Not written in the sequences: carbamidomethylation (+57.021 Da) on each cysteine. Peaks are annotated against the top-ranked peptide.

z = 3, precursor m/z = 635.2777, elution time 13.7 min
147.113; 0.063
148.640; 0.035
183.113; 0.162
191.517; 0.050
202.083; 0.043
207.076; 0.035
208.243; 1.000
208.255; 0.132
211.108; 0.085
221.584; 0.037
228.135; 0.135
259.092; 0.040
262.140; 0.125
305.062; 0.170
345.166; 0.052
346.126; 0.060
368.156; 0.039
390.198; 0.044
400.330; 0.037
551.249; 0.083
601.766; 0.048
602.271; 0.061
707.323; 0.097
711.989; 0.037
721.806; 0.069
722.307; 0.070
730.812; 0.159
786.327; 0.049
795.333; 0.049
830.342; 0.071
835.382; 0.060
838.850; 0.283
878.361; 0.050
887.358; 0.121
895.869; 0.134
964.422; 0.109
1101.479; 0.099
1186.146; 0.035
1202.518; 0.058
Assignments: y1 +K at 147.113, y2 +D at 262.140, y3 +Q at 390.198, y6 +STE at 707.323, y7 +Q at 835.382, y8 +E at 964.422, y9 +H at 1101.479, y9^2 at 551.249, y10^2 +T at 601.766, y12^2 +EE at 730.812, y13^2 +E at 795.333, y14^2 +S at 838.850, y15^2 +N at 895.869, b2 +LN at 228.135, y12-H2O^2 at 721.806, y12-NH3^2 at 722.307, y14-NH3^2 at 830.342, y15-NH3^2 at 887.358, b2-NH3 at 211.108, internal-NS at 202.083, internal-EE at 259.092, internal-SEE at 346.126, internal-ETH at 368.156, y10^2+i at 602.271
Sequences that fit:
#1 LNSEEETHEQSTEQDK - 0.99
Molecular formula: C75H118N22O36; Theoretical neutral mass: 1902.8079 Da; Share of listed intensity explained: 53%; Protein: SPARC-like protein 1 (Sparcl1, P70663); Residues: 68-83; Organism: Mus musculus; Measured neutral mass: 1902.811 Da; Specificity: one end was not made by the enzyme

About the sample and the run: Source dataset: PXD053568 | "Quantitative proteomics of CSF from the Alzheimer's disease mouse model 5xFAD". The sample originates from Mus musculus. The study tests how amyloid pathology in the 5xFAD Alzheimer's disease mouse model changes the cerebrospinal fluid proteome, using an improved CSF collection method. CSF from 7-month-old 5xFAD mice and wild-type littermates (n = 5 each) was analysed by label-free LC-MS/MS with both data-dependent and data-independent acquisition. Sample conditions: material: cerebrospinal fluid. The digest was prepared with trypsin. MS instrument: Q Exactive HF | fragmentation: HCD.